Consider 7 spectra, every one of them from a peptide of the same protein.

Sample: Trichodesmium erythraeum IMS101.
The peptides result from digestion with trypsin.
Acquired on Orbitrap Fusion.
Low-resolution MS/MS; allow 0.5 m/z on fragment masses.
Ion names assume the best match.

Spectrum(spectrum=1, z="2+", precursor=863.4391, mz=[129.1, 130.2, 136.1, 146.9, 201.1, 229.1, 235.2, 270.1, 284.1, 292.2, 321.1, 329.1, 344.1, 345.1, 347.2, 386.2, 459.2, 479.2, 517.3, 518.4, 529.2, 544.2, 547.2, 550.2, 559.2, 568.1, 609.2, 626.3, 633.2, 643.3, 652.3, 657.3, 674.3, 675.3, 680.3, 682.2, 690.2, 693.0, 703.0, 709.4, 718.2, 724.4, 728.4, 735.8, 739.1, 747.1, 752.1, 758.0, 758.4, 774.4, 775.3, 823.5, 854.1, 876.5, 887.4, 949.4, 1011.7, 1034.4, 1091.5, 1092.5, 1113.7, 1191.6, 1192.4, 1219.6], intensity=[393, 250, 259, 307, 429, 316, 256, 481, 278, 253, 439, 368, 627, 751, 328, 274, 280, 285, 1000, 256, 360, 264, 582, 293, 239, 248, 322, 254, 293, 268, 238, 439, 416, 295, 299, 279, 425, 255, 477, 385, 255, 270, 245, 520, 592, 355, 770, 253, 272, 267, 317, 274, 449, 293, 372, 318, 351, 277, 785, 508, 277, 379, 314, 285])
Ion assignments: 1091.5: y10+, 344.1: b3+, 547.2: y5+, 1092.5: y10+ 13C, 854.1: parent-H2O++, 201.1: a2+, 674.3: b6-H2O+, 129.1: y1-H2O+, 887.4: y8+, 347.2: y3+, 229.1: b2+, 146.9: y1+, 1219.6: y11+, 479.2: a4+, 459.2: y4-NH3+, 1034.4: y9+, 774.4: y7+, 136.1: Y immonium
Possible peptides:
1. VEDYKGFLVQAEEAK (99%)

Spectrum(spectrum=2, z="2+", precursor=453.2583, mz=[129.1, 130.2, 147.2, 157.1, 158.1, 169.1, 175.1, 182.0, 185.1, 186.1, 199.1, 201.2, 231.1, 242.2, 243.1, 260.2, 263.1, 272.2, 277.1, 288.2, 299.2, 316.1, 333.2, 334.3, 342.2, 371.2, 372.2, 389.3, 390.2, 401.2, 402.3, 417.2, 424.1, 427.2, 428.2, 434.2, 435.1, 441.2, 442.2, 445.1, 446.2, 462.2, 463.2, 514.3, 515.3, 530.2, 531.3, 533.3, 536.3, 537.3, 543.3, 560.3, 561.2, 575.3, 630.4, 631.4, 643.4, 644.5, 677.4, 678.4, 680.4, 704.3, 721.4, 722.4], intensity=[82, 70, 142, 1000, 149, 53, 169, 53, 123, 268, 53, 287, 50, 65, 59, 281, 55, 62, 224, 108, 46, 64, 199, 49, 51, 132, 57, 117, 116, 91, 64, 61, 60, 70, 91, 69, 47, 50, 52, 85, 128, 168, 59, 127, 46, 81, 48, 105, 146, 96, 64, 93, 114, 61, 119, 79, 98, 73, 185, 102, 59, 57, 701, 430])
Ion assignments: 157.1: a2+, 721.4: y6+, 722.4: y6+ 13C, 260.2: y2+, 536.3: y4+, 147.2: y1+, 371.2: y3-H2O+, 185.1: b2+, 389.3: y3+, 129.1: y1-H2O+, 704.3: y6-NH3+, 342.2: a4+
Possible peptides:
1. AIGQFELK (99%)

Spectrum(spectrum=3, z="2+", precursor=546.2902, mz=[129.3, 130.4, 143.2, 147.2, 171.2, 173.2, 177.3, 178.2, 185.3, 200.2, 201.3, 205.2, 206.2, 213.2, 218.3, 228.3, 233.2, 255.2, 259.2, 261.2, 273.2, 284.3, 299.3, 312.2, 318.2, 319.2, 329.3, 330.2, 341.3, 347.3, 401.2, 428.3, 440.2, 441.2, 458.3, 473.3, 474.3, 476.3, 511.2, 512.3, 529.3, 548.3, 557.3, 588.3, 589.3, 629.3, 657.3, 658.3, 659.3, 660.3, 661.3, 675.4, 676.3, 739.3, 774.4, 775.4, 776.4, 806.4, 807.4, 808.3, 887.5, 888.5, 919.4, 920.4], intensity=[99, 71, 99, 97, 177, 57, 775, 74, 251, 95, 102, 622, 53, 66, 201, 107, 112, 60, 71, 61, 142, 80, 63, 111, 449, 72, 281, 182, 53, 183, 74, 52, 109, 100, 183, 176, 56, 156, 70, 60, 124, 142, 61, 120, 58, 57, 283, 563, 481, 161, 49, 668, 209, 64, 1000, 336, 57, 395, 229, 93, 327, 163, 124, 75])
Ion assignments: 774.4: y7+, 177.3: a2+, 675.4: y6+, 205.2: b2+, 658.3: y6-NH3+, 318.2: b3+, 775.4: y7+ 13C, 887.5: y8+, 657.3: y6-H2O+, 329.3: y3-H2O+ or y6-H2O++, 676.3: y6+ 13C, 218.3: y2+, 347.3: y3+, 458.3: y4-H2O+, 888.5: y8+ 13C, 476.3: y4+, 529.3: y5-H2O+, 147.2: y1+, 200.2: y2-H2O+
Possible peptides:
1. GFLVQAEEAK (99%)

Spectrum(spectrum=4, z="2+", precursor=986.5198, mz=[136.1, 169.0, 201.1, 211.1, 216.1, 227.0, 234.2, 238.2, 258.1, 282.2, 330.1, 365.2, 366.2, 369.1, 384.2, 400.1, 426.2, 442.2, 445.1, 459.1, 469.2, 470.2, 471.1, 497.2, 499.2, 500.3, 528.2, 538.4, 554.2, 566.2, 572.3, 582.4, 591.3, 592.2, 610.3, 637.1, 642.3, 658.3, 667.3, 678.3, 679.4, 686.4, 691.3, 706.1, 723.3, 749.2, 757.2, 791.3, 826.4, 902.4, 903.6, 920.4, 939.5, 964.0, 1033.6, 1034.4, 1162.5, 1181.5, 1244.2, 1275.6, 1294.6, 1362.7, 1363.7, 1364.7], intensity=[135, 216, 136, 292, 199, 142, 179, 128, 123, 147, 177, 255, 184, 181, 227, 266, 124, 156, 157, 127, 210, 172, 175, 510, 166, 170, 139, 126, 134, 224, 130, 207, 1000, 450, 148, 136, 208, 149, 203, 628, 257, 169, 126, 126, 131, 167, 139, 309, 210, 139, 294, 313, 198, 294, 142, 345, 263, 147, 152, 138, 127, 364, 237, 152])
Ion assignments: 591.3: y5+, 678.3: y6+, 497.2: b5+, 592.2: y5+ 13C, 1362.7: y12+, 1034.4: b10-H2O+, 920.4: y8+, 791.3: y7+, 211.1: b2+, 1162.5: y10+, 365.2: y3+, 469.2: a5+, 582.4: a6+, 216.1: y2-H2O+, 939.5: b9+, 369.1: b4+, 234.2: y2+, 610.3: b6+, 282.2: b3+, 1181.5: b11+, 1033.6: y9+, 902.4: y8-H2O+, 1275.6: y11+, 1294.6: b12+
Possible peptides:
1. LPASQISLEIEISPEMSK (99%)

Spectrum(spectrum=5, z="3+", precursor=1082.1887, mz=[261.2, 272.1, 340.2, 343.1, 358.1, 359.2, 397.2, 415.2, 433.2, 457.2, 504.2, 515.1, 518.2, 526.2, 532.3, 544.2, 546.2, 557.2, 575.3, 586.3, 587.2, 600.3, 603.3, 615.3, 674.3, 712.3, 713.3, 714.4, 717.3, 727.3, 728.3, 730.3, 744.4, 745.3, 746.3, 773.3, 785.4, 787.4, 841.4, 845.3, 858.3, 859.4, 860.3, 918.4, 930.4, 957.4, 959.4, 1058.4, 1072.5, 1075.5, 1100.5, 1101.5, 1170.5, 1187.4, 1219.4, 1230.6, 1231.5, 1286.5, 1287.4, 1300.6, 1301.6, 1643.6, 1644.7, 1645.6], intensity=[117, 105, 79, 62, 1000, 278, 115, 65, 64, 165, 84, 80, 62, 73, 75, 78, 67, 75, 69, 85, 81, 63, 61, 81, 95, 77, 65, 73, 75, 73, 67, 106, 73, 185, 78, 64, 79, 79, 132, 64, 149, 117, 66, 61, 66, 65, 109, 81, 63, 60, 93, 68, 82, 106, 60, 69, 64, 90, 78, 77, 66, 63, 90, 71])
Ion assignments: 358.1: y4+, 359.2: y4+ 13C, 745.3: b8+, 457.2: y5+, 858.3: b9+, 261.2: y3+, 730.3: y14++, 272.1: b3+, 674.3: b7+, 1100.5: y11+, 1286.5: y25++, 586.3: y6+, 615.3: y12++, 340.2: y4-H2O+, 785.4: y8+, 746.3: b8+ 13C, 1300.6: b13-H2O+, 557.2: b6-H2O+, 717.3: a8+, 714.4: y7+, 727.3: b8-H2O+, 1230.6: b24++, 575.3: b6+, 1301.6: b13-H2O+ 13C, 957.4: b10+, 1643.6: y16+, 1072.5: b11+, 1219.4: b12+
Possible peptides:
1. AAEMGDVAIVDFVGIIPSETEGEEAQEVPGGK (99%)

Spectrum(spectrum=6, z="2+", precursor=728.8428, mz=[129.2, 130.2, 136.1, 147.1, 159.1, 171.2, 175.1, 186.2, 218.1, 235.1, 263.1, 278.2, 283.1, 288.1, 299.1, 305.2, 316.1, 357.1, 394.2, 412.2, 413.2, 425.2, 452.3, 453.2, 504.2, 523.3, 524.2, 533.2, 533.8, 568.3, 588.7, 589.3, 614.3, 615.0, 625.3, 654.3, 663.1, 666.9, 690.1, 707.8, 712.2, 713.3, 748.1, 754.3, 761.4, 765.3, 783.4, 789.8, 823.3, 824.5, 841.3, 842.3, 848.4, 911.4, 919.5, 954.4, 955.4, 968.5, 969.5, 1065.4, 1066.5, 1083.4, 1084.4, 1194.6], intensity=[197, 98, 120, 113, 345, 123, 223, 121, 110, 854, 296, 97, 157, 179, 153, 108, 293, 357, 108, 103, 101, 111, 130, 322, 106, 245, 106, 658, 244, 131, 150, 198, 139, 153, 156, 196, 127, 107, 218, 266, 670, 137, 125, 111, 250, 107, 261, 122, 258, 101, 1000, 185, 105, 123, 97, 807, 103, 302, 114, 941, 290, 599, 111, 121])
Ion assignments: 1065.4: y10+, 235.1: a2+, 533.2: y10++, 968.5: y9+, 263.1: b2+, 1066.5: y10+ 13C, 783.4: y7+, 523.3: y5+, 654.3: y6+, 288.1: y3-NH3+, 452.3: y4+, 911.4: y8+, 1194.6: y11+, 969.5: y9+ 13C, 147.1: y1+, 218.1: y2+, 305.2: y3+, 524.2: y5+ 13C
Possible peptides:
1. DFEPGKEMAFSAK (99%)

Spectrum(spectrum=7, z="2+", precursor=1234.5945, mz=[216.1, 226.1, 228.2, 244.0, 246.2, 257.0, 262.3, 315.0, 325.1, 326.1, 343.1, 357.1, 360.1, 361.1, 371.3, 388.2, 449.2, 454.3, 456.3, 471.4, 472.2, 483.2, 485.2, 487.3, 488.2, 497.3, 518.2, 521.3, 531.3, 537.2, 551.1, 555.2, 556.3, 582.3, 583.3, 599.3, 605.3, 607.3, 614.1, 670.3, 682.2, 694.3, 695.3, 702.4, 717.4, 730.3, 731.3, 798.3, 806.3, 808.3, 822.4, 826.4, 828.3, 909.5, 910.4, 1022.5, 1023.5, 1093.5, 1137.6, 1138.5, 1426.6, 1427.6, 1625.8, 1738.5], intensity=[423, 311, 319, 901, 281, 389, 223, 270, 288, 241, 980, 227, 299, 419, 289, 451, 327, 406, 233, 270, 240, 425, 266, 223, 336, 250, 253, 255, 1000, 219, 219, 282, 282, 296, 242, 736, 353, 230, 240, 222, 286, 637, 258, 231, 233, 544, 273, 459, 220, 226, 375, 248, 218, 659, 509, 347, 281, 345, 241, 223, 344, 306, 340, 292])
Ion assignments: 531.3: y5+, 343.1: b3+, 244.0: b2+, 599.3: b5+, 909.5: y8+, 694.3: y6+, 730.3: b6+, 216.1: a2+, 361.1: y3+, 822.4: y7+, 1022.5: y9+, 1426.6: y13+, 1625.8: y15+, 228.2: y2-H2O+, 226.1: b2-H2O+, 1427.6: y13+ 13C, 582.3: b5-NH3+, 325.1: b3-H2O+, 246.2: y2+, 1023.5: y9+ 13C, 731.3: b6+ 13C, 471.4: b4+, 695.3: y6+ 13C, 826.4: b7-NH3+, 1137.6: y10+, 456.3: y4-H2O+, 670.3: y12++
Possible peptides:
1. NEVQQMLAQSAMDLSQYGIDVK (99%)

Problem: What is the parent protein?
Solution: Trigger factor (tig, Q118P4).

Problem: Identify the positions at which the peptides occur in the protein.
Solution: LPASQISLEIEISPEMSK (8-25), AIGQFELK (87-94), DFEPGKEMAFSAK (103-115), VEDYKGFLVQAEEAK (124-138), GFLVQAEEAK (129-138), AAEMGDVAIVDFVGIIPSETEGEEAQEVPGGK (165-196), NEVQQMLAQSAMDLSQYGIDVK (323-344).

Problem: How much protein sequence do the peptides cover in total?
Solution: 22% coverage, from 108 of 485 residues.